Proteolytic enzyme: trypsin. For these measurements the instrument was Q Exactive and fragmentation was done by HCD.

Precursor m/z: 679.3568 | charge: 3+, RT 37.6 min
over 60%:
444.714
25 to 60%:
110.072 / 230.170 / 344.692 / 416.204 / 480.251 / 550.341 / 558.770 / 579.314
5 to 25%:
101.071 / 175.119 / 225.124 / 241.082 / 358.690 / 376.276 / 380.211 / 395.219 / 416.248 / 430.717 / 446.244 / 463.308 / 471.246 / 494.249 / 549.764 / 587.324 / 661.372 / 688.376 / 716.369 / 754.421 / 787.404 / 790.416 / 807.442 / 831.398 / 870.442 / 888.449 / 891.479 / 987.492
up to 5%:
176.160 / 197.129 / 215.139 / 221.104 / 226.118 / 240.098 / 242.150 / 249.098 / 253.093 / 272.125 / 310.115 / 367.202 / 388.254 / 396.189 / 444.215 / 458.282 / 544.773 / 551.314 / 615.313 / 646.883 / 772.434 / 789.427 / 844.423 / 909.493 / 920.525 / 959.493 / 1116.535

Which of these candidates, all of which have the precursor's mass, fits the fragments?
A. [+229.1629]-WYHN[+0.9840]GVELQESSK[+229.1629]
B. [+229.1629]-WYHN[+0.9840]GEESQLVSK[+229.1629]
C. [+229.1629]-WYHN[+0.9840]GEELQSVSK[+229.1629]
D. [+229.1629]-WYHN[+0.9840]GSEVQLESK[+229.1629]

Answer A: [+229.1629]-WYHN[+0.9840]GVELQESSK[+229.1629]. Counting the matched b and y ions gives 17 for A, 9 for B, 9 for C and 9 for D.

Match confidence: 99%
Peaks accounted for:
y1+ 376.276
y2+ 463.308
y3+ 550.341
y5+ 807.442
y6+ 920.525
b1+ 416.248
b2+ 579.314
b3+ 716.369
b3++ 358.690
b4+ 831.398
b4++ 416.204
b5++ 444.714
b6+ 987.492
b6++ 494.249
b7+ 1116.535
b7++ 558.770
b8++ 615.313
y4-H2O+ 661.372
y5-H2O+ 789.427
y5-NH3+ 790.416
y5-H2O++ 395.219
b7-H2O++ 549.764
a1+ 388.254
a2+ 551.314
a3+ 688.376
a6+ 959.493
internal LQ 242.150
internal HN[+0.9840] 253.093
internal N[+0.9840]GV 272.125
internal HN[+0.9840]G 310.115
imm. Q 101.071
imm. H 110.072
tag ion 230.170